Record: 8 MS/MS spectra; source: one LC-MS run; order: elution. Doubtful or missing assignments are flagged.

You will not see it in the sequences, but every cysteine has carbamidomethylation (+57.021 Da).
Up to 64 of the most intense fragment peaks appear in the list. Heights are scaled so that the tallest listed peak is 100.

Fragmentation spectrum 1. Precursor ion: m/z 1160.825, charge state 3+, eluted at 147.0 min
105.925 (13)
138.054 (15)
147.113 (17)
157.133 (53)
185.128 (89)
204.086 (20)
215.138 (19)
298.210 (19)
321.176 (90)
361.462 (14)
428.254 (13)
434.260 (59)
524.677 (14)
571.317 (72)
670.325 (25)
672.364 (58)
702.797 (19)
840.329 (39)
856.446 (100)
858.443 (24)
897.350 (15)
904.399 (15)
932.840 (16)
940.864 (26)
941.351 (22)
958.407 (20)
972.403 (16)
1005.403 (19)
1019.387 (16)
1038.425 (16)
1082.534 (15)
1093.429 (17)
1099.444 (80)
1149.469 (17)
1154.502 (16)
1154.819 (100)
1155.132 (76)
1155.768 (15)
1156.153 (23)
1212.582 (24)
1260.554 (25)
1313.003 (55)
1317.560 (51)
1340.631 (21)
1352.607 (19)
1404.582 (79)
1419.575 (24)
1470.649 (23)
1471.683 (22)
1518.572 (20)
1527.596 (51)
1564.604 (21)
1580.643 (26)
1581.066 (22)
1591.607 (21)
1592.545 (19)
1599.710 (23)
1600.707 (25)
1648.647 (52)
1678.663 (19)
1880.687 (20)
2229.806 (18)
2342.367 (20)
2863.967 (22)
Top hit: IALESEGRPEEQ(+0.98)MESDNCSGGDDDWTHLSSK
ID confidence: 95%
PTMs: deamidation on Q12
Backbone bonds with an ion: 21 of 30
From protein: Sequestosome-1 (SQSTM1, Q13501)
Fragment assignments:
105.925 (13) (?)
138.054 (15) (?)
147.113 (17) (y1)
157.133 (53) (a2)
185.128 (89) (b2)
204.086 (20) (?)
215.138 (19) (?)
298.210 (19) (b3)
321.176 (90) (y3)
361.462 (14) (?)
428.254 (13) (?)
434.260 (59) (y4)
524.677 (14) (?)
571.317 (72) (y5)
670.325 (25) (?)
672.364 (58) (y6)
702.797 (19) (y13(2+))
840.329 (39) (?)
856.446 (100) (b8)
858.443 (24) (y7)
897.350 (15) (y16(2+))
904.399 (15) (?)
932.840 (16) (?)
940.864 (26) (y17(2+))
941.351 (22) (?)
958.407 (20) (?)
972.403 (16) (?)
1005.403 (19) (y18(2+))
1019.387 (16) (?)
1038.425 (16) (?)
1082.534 (15) (b10)
1093.429 (17) (?)
1099.444 (80) (y29(3+))
1149.469 (17) (?)
1154.502 (16) (?)
1154.819 (100) (p-18(3+))
1155.132 (76) (p-17(3+))
1155.768 (15) (?)
1156.153 (23) (?)
1212.582 (24) (?)
1260.554 (25) (y11)
1313.003 (55) (y23(2+))
1317.560 (51) (y12)
1340.631 (21) (b12)
1352.607 (19) (?)
1404.582 (79) (y13)
1419.575 (24) (y25(2+))
1470.649 (23) (?)
1471.683 (22) (b13)
1518.572 (20) (y27-18(2+))
1527.596 (51) (y27(2+))
1564.604 (21) (y14)
1580.643 (26) (b28(2+))
1581.066 (22) (?)
1591.607 (21) (?)
1592.545 (19) (?)
1599.710 (23) (?)
1600.707 (25) (b14)
1648.647 (52) (y29(2+))
1678.663 (19) (y15)
1880.687 (20) (?)
2229.806 (18) (?)
2342.367 (20) (?)
2863.967 (22) (?)

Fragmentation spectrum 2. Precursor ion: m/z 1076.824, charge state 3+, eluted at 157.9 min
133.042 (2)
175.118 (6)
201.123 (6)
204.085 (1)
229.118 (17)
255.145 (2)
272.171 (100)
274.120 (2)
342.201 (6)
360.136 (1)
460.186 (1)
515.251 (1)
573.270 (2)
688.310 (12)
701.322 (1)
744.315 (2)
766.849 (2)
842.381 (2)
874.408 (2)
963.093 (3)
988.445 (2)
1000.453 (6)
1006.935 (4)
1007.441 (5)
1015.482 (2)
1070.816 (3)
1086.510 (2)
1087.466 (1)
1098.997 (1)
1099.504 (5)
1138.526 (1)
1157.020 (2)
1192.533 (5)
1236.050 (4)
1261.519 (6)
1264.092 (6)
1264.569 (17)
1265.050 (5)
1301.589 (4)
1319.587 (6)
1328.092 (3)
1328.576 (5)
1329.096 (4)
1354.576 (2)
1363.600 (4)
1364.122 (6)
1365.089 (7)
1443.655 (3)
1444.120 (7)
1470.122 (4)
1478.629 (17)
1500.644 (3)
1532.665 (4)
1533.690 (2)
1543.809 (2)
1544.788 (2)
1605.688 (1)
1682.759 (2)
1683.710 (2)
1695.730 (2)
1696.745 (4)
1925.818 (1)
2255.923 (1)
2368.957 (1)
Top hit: VELCAQGSADLAHLDDGPYEAGGEKEQDPR as its M+1 isotope
ID confidence: 55%
Not ruled out: VELCAQGSADLAHLDDGPYEAGGEKEQ(+0.98)DPR - 30%
From protein: Integrin alpha-7 (ITGA7, Q13683)
Fragment assignments for the leading candidate:
133.042 (2) (Imm-C(cam))
175.118 (6) (y1)
201.123 (6) (a2)
204.085 (1) (?)
229.118 (17) (b2)
255.145 (2) (y2-17)
272.171 (100) (y2)
274.120 (2) (internal-LC)
342.201 (6) (b3)
360.136 (1) (?)
460.186 (1) (?)
515.251 (1) (y4)
573.270 (2) (b5)
688.310 (12) (?)
701.322 (1) (b6)
744.315 (2) (?)
766.849 (2) (y14(2+))
842.381 (2) (?)
874.408 (2) (?)
963.093 (3) (?)
988.445 (2) (?)
1000.453 (6) (y28(3+))
1006.935 (4) (b19(2+))
1007.441 (5) (b19(2+) isotope)
1015.482 (2) (y9)
1070.816 (3) (p-17(3+))
1086.510 (2) (y10)
1087.466 (1) (?)
1098.997 (1) (y20(2+))
1099.504 (5) (y20(2+) isotope)
1138.526 (1) (?)
1157.020 (2) (?)
1192.533 (5) (?)
1236.050 (4) (?)
1261.519 (6) (?)
1264.092 (6) (y24(2+))
1264.569 (17) (?)
1265.050 (5) (?)
1301.589 (4) (?)
1319.587 (6) (y25-17(2+))
1328.092 (3) (y25(2+))
1328.576 (5) (?)
1329.096 (4) (?)
1354.576 (2) (?)
1363.600 (4) (y26(2+))
1364.122 (6) (?)
1365.089 (7) (?)
1443.655 (3) (y27(2+))
1444.120 (7) (?)
1470.122 (4) (b28-17(2+))
1478.629 (17) (b28(2+))
1500.644 (3) (?)
1532.665 (4) (y14)
1533.690 (2) (?)
1543.809 (2) (?)
1544.788 (2) (?)
1605.688 (1) (?)
1682.759 (2) (?)
1683.710 (2) (?)
1695.730 (2) (b16)
1696.745 (4) (b16 isotope)
1925.818 (1) (?)
2255.923 (1) (?)
2368.957 (1) (?)

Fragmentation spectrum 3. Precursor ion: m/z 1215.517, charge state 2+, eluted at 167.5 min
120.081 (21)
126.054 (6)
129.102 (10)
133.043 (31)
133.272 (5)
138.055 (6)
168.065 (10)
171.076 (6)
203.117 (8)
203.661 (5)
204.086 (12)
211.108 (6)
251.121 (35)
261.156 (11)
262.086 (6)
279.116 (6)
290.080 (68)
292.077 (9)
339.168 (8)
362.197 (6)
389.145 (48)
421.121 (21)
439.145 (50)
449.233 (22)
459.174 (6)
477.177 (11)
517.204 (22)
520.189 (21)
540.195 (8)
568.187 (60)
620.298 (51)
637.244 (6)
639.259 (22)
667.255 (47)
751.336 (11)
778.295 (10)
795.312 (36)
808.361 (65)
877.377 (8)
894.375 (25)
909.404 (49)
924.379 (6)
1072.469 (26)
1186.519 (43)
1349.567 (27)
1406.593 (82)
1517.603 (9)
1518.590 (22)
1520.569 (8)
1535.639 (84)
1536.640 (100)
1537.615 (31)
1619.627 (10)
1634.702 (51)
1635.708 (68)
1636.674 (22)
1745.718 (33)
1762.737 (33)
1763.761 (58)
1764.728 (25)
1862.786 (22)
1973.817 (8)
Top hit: FMCEVQVEGYNYTGMGNSTNK as its M+1 isotope
ID confidence: 90%
PTMs: only the fixed ones
Backbone bonds with an ion: 17 of 20
From protein: ATP-dependent RNA helicase A (DHX9, Q08211)
Fragment assignments:
120.081 (21) (Imm-F)
126.054 (6) (?)
129.102 (10) (y1-18)
133.043 (31) (Imm-C(cam))
133.272 (5) (?)
138.055 (6) (?)
168.065 (10) (?)
171.076 (6) (?)
203.117 (8) (?)
203.661 (5) (?)
204.086 (12) (?)
211.108 (6) (?)
251.121 (35) (a2)
261.156 (11) (y2)
262.086 (6) (internal-CE-28)
279.116 (6) (b2)
290.080 (68) (internal-CE)
292.077 (9) (internal-MC)
339.168 (8) (?)
362.197 (6) (y3)
389.145 (48) (internal-CEV)
421.121 (21) (internal-MCE)
439.145 (50) (b3)
449.233 (22) (y4)
459.174 (6) (?)
477.177 (11) (?)
517.204 (22) (internal-CEVQ)
520.189 (21) (internal-MCEV)
540.195 (8) (a4)
568.187 (60) (b4)
620.298 (51) (y6)
637.244 (6) (?)
639.259 (22) (a5)
667.255 (47) (b5)
751.336 (11) (y7)
778.295 (10) (b6-17)
795.312 (36) (b6)
808.361 (65) (y8)
877.377 (8) (?)
894.375 (25) (b7)
909.404 (49) (y9)
924.379 (6) (?)
1072.469 (26) (y10)
1186.519 (43) (y11)
1349.567 (27) (y12)
1406.593 (82) (y13)
1517.603 (9) (?)
1518.590 (22) (?)
1520.569 (8) (?)
1535.639 (84) (y14)
1536.640 (100) (y14 isotope)
1537.615 (31) (?)
1619.627 (10) (?)
1634.702 (51) (y15)
1635.708 (68) (y15 isotope)
1636.674 (22) (?)
1745.718 (33) (y16-17)
1762.737 (33) (?)
1763.761 (58) (?)
1764.728 (25) (?)
1862.786 (22) (?)
1973.817 (8) (?)

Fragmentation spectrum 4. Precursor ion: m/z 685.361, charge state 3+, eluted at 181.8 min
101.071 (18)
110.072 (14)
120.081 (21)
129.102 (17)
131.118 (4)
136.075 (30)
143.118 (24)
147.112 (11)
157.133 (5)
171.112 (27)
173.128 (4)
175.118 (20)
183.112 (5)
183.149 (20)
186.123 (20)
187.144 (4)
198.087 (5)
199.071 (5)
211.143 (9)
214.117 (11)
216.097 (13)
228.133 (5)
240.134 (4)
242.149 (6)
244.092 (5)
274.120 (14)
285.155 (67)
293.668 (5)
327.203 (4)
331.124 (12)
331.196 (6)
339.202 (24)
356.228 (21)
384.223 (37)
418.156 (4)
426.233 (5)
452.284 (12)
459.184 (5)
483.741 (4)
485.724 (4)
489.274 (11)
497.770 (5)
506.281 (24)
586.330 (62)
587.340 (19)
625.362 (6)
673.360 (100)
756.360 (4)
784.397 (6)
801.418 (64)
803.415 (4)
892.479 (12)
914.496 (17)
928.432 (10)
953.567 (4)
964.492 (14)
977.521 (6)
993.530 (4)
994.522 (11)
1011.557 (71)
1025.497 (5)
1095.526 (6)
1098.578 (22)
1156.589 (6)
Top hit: GLNVIGASDQSPLQSPSNLR as its M+1 isotope
ID confidence: 90%
PTMs: none
Backbone bonds with an ion: 12 of 19
From protein: Pleckstrin homology domain-containing family A member 5 (PLEKHA5, Q9HAU0)
Fragment assignments:
101.071 (18) (Imm-Q)
110.072 (14) (?)
120.081 (21) (?)
129.102 (17) (?)
131.118 (4) (?)
136.075 (30) (?)
143.118 (24) (a2)
147.112 (11) (?)
157.133 (5) (?)
171.112 (27) (b2)
173.128 (4) (?)
175.118 (20) (y1)
183.112 (5) (?)
183.149 (20) (internal-PL-28)
186.123 (20) (internal-NV-28)
187.144 (4) (?)
198.087 (5) (internal-QS-18)
199.071 (5) (?)
211.143 (9) (internal-PL)
214.117 (11) (internal-NV)
216.097 (13) (internal-QS)
228.133 (5) (internal-LN)
240.134 (4) (?)
242.149 (6) (internal-LQ)
244.092 (5) (internal-DQ)
274.120 (14) (?)
285.155 (67) (b3)
293.668 (5) (y5(2+))
327.203 (4) (internal-LNV)
331.124 (12) (internal-SDQ)
331.196 (6) (?)
339.202 (24) (internal-PLQ)
356.228 (21) (a4)
384.223 (37) (b4)
418.156 (4) (internal-SDQS)
426.233 (5) (internal-QSPL)
452.284 (12) (?)
459.184 (5) (?)
483.741 (4) (?)
485.724 (4) (?)
489.274 (11) (y4)
497.770 (5) (y9-17(2+))
506.281 (24) (y9(2+))
586.330 (62) (y5)
587.340 (19) (?)
625.362 (6) (b7)
673.360 (100) (y6)
756.360 (4) (?)
784.397 (6) (y7-17)
801.418 (64) (y7)
803.415 (4) (?)
892.479 (12) (?)
914.496 (17) (y8)
928.432 (10) (?)
953.567 (4) (?)
964.492 (14) (?)
977.521 (6) (?)
993.530 (4) (?)
994.522 (11) (y9-17)
1011.557 (71) (y9)
1025.497 (5) (?)
1095.526 (6) (?)
1098.578 (22) (y10)
1156.589 (6) (?)

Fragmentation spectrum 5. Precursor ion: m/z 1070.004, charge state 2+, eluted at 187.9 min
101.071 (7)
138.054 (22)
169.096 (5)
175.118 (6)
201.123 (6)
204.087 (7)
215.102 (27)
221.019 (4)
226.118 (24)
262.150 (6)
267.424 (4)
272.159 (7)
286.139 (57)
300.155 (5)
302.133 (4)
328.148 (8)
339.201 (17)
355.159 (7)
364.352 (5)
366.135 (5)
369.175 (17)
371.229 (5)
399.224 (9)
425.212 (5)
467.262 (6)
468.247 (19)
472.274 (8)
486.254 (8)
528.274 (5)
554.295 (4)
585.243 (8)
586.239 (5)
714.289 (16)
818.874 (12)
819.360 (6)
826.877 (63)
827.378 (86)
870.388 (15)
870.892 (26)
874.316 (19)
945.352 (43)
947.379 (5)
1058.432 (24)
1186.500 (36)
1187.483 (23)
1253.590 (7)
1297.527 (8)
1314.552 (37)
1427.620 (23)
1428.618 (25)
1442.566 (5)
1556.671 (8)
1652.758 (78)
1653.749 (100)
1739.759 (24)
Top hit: VDALSPQLQQLACECYSR as its M+1 isotope
ID confidence: 90%
PTMs: only the fixed ones
Backbone bonds with an ion: 14 of 17
From protein: Proline-, glutamic acid- and leucine-rich protein 1 (PELP1, Q8IZL8)
Fragment assignments:
101.071 (7) (Imm-Q)
138.054 (22) (?)
169.096 (5) (?)
175.118 (6) (y1)
201.123 (6) (internal-LS)
204.087 (7) (?)
215.102 (27) (b2)
221.019 (4) (?)
226.118 (24) (internal-PQ)
262.150 (6) (y2)
267.424 (4) (?)
272.159 (7) (internal-ALS)
286.139 (57) (b3)
300.155 (5) (internal-DAL)
302.133 (4) (?)
328.148 (8) (?)
339.201 (17) (internal-PQL)
355.159 (7) (?)
364.352 (5) (?)
366.135 (5) (?)
369.175 (17) (?)
371.229 (5) (a4)
399.224 (9) (b4)
425.212 (5) (y3)
467.262 (6) (internal-PQLQ)
468.247 (19) (b5-18)
472.274 (8) (?)
486.254 (8) (b5)
528.274 (5) (?)
554.295 (4) (?)
585.243 (8) (y4)
586.239 (5) (?)
714.289 (16) (y5)
818.874 (12) (?)
819.360 (6) (?)
826.877 (63) (y13(2+))
827.378 (86) (y13(2+) isotope)
870.388 (15) (y14(2+))
870.892 (26) (y14(2+) isotope)
874.316 (19) (y6)
945.352 (43) (y7)
947.379 (5) (?)
1058.432 (24) (y8)
1186.500 (36) (y9)
1187.483 (23) (?)
1253.590 (7) (?)
1297.527 (8) (y10-17)
1314.552 (37) (y10)
1427.620 (23) (?)
1428.618 (25) (?)
1442.566 (5) (?)
1556.671 (8) (?)
1652.758 (78) (y13)
1653.749 (100) (y13 isotope)
1739.759 (24) (?)

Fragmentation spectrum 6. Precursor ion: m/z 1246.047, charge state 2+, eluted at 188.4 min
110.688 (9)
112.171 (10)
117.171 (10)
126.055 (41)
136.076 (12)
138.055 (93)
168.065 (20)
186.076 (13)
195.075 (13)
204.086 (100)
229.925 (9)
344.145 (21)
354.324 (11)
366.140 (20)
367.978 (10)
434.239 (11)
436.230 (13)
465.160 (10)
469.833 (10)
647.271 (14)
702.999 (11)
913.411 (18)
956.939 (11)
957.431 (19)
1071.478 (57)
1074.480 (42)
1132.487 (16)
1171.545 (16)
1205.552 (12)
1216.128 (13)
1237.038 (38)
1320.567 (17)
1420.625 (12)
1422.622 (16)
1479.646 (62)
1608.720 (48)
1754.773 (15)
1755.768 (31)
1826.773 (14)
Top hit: LDDYASAFQGHDVGFCCLGTTR as its M+1 isotope
ID confidence: 90%
PTMs: only the fixed ones
Backbone bonds with an ion: 9 of 21
From protein: Protein HTATIP2 (HTATIP2, Q9BUP3)
Fragment assignments:
110.688 (9) (?)
112.171 (10) (?)
117.171 (10) (?)
126.055 (41) (?)
136.076 (12) (Imm-Y)
138.055 (93) (?)
168.065 (20) (?)
186.076 (13) (?)
195.075 (13) (?)
204.086 (100) (?)
229.925 (9) (?)
344.145 (21) (b3)
354.324 (11) (?)
366.140 (20) (?)
367.978 (10) (?)
434.239 (11) (y4)
436.230 (13) (?)
465.160 (10) (internal-DDYA)
469.833 (10) (?)
647.271 (14) (b6-18)
702.999 (11) (?)
913.411 (18) (y16(2+))
956.939 (11) (y17(2+))
957.431 (19) (?)
1071.478 (57) (y9)
1074.480 (42) (?)
1132.487 (16) (?)
1171.545 (16) (?)
1205.552 (12) (?)
1216.128 (13) (?)
1237.038 (38) (p-17(2+))
1320.567 (17) (b12)
1420.625 (12) (?)
1422.622 (16) (y12)
1479.646 (62) (y13)
1608.720 (48) (?)
1754.773 (15) (y15)
1755.768 (31) (y15 isotope)
1826.773 (14) (?)

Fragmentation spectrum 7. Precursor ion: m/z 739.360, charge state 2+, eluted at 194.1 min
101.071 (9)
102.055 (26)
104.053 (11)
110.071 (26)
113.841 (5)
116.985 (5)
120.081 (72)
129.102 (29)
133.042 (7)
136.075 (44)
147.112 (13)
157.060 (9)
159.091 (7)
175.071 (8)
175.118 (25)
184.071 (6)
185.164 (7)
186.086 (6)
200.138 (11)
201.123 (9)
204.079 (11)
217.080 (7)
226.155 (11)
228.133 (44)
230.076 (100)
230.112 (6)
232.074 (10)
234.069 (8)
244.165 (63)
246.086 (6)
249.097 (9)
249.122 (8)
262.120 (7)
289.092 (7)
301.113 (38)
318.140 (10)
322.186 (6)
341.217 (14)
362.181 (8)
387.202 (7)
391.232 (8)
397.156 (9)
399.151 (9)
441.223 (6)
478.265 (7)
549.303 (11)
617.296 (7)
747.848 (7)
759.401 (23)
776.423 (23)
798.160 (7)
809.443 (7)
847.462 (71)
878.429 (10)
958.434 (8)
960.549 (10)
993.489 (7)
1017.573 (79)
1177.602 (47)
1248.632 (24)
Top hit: NN(+0.98)ACGIANLASFPK
ID confidence: 55%
Not ruled out: N(+0.98)NACGIANLASFPK - 45%
From protein: Cathepsin K (CTSK, P43235)
Fragment assignments for the leading candidate:
101.071 (9) (?)
102.055 (26) (?)
104.053 (11) (?)
110.071 (26) (?)
113.841 (5) (?)
116.985 (5) (?)
120.081 (72) (Imm-F)
129.102 (29) (y1-18)
133.042 (7) (Imm-C(cam))
136.075 (44) (?)
147.112 (13) (y1)
157.060 (9) (?)
159.091 (7) (?)
175.071 (8) (?)
175.118 (25) (?)
184.071 (6) (?)
185.164 (7) (?)
186.086 (6) (internal-AN)
200.138 (11) (internal-NL-28)
201.123 (9) (?)
204.079 (11) (internal-AC-28)
217.080 (7) (?)
226.155 (11) (y2-18)
228.133 (44) (internal-NL)
230.076 (100) (b2)
230.112 (6) (?)
232.074 (10) (internal-AC)
234.069 (8) (?)
244.165 (63) (y2)
246.086 (6) (?)
249.097 (9) (?)
249.122 (8) (?)
262.120 (7) (?)
289.092 (7) (?)
301.113 (38) (b3)
318.140 (10) (?)
322.186 (6) (?)
341.217 (14) (?)
362.181 (8) (?)
387.202 (7) (?)
391.232 (8) (y3)
397.156 (9) (?)
399.151 (9) (?)
441.223 (6) (?)
478.265 (7) (y4)
549.303 (11) (y5)
617.296 (7) (?)
747.848 (7) (?)
759.401 (23) (y7-17)
776.423 (23) (y7)
798.160 (7) (?)
809.443 (7) (?)
847.462 (71) (y8)
878.429 (10) (?)
958.434 (8) (?)
960.549 (10) (y9)
993.489 (7) (?)
1017.573 (79) (y10)
1177.602 (47) (y11)
1248.632 (24) (y12)

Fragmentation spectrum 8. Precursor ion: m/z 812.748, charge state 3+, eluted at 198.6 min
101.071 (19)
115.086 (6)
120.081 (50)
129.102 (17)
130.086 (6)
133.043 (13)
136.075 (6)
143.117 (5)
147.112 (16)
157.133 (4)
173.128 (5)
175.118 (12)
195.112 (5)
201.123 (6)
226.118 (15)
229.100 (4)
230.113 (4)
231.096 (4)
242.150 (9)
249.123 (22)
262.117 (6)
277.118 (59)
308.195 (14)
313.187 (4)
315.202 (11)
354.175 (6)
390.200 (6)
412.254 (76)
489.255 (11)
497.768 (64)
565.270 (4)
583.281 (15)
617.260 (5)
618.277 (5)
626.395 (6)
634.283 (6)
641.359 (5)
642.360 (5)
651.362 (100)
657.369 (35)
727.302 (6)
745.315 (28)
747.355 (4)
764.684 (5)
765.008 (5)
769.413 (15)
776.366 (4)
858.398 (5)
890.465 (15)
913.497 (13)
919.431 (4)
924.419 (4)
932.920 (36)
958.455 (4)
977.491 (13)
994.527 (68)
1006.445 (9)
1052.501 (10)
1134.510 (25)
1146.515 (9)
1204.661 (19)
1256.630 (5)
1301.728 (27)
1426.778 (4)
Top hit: FELPMGTTEQPPLPQQTQPPAK as its M+1 isotope
ID confidence: 90%
PTMs: none
Backbone bonds with an ion: 12 of 21
From protein: Cleavage and polyadenylation specificity factor subunit 4 (CPSF4, O95639)
Fragment assignments:
101.071 (19) (Imm-Q)
115.086 (6) (?)
120.081 (50) (Imm-F)
129.102 (17) (y1-18)
130.086 (6) (y1-17)
133.043 (13) (?)
136.075 (6) (?)
143.117 (5) (?)
147.112 (16) (y1)
157.133 (4) (?)
173.128 (5) (?)
175.118 (12) (?)
195.112 (5) (internal-PP)
201.123 (6) (y2-17)
226.118 (15) (internal-QP)
229.100 (4) (internal-PM)
230.113 (4) (internal-QT)
231.096 (4) (internal-TE)
242.150 (9) (?)
249.123 (22) (a2)
262.117 (6) (?)
277.118 (59) (b2)
308.195 (14) (internal-PPL)
313.187 (4) (?)
315.202 (11) (y3)
354.175 (6) (internal-PQQ)
390.200 (6) (b3)
412.254 (76) (y4)
489.255 (11) (y9-17(2+))
497.768 (64) (y9(2+))
565.270 (4) (?)
583.281 (15) (internal-PQQTQ)
617.260 (5) (internal-PMGTTE)
618.277 (5) (?)
626.395 (6) (?)
634.283 (6) (?)
641.359 (5) (y6)
642.360 (5) (y12-18(2+))
651.362 (100) (y12(2+))
657.369 (35) (?)
727.302 (6) (?)
745.315 (28) (?)
747.355 (4) (?)
764.684 (5) (?)
765.008 (5) (?)
769.413 (15) (y7)
776.366 (4) (b7)
858.398 (5) (?)
890.465 (15) (?)
913.497 (13) (?)
919.431 (4) (?)
924.419 (4) (?)
932.920 (36) (?)
958.455 (4) (?)
977.491 (13) (?)
994.527 (68) (y9)
1006.445 (9) (b9)
1052.501 (10) (?)
1134.510 (25) (b10)
1146.515 (9) (?)
1204.661 (19) (y11)
1256.630 (5) (?)
1301.728 (27) (y12)
1426.778 (4) (?)

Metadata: Origin (species): Homo sapiens. Experimental condition: fraction: 08. Digestion of the proteins employed trypsin. MS/MS fragmentation: HCD.